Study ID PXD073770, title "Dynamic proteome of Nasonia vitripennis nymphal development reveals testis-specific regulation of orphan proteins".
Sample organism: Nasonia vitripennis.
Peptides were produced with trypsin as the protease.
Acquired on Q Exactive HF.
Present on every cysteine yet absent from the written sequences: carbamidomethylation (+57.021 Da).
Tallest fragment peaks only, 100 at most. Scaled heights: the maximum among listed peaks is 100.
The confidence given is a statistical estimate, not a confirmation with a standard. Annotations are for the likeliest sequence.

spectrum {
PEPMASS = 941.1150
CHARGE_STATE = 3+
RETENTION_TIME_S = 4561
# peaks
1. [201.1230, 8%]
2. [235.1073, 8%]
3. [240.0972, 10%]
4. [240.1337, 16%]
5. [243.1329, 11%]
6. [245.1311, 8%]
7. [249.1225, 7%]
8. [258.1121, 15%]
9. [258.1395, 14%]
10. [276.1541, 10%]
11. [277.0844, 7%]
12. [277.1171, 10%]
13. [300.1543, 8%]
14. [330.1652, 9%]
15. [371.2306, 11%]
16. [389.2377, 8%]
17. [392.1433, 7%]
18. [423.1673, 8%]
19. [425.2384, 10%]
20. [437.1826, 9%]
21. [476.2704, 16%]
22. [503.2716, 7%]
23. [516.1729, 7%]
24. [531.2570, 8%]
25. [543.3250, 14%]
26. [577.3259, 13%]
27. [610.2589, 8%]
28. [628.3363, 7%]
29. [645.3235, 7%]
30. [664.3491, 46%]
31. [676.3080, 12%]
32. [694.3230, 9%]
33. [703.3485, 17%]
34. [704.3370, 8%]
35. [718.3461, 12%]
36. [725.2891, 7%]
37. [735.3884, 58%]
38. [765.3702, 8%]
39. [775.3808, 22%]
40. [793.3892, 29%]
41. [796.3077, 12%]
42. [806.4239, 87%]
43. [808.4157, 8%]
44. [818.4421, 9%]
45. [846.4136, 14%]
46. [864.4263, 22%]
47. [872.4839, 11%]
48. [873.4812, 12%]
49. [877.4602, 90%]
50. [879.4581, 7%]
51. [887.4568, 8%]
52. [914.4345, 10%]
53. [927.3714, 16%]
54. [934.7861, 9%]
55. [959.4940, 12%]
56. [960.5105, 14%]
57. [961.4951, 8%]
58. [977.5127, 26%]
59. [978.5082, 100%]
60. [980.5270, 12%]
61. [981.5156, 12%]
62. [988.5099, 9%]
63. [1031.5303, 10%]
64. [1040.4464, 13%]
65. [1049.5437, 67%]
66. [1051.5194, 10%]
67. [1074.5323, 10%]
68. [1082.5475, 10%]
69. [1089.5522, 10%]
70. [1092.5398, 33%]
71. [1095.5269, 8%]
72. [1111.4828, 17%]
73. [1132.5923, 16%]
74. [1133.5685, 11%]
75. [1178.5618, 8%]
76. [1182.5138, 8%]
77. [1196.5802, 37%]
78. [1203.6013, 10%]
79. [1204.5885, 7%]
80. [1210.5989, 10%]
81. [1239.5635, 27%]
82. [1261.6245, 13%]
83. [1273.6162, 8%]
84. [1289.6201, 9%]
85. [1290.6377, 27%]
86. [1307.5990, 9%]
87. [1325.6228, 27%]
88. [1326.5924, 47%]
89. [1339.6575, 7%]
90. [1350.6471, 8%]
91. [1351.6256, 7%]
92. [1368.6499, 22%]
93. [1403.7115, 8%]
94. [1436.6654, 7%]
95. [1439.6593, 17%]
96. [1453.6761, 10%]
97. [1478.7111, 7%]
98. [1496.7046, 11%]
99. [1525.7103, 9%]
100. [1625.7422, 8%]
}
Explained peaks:
mz,ion
276.1541,y2
389.2377,y3
476.2704,y4
577.3259,y5
664.3491,y6
735.3884,y7
806.4239,y8
877.4602,y9
978.5082,y10
1049.5437,y11
1196.5802,y12
1325.6228,y13
1453.6761,y14
371.2306,b3
531.2570,b4
694.3230,b5
793.3892,b6
864.4263,b7
977.5127,b8
1092.5398,b9
1368.6499,b11
1496.7046,b12
1625.7422,b13
960.5105,y10-H2O
1031.5303,y11-H2O
1178.5618,y12-H2O
1261.6245,y13-CH4SO
1307.5990,y13-H2O
1436.6654,y14-NH3
718.3461,y14-H2O²⁺
240.1337,b2-H2O
676.3080,b5-H2O
775.3808,b6-H2O
846.4136,b7-H2O
959.4940,b8-H2O
1074.5323,b9-H2O
1350.6471,b11-H2O
1351.6256,b11-NH3
1478.7111,b12-H2O
201.1230,SL internal
243.1329,LE internal
249.1225,FE-CO internal
277.0844,EM(+15.99) internal
277.1171,FE internal
300.1543,ALD internal
330.1652,SLE internal
392.1433,DFE internal
423.1673,CYV internal
437.1826,LCY internal
Peptide call: EKLCYVALDFEQEM(+15.99)ATAAASTSLEK
Probability correct: 99%
Calculated mass: 2820.3198 Da
Error: +1.2 ppm
Intensity explained: 63%
Bonds covered: 20 of 24
Observed mass: 2820.323 Da
Order not shown by the fragments: E1-L3, F10-E11, E24-K25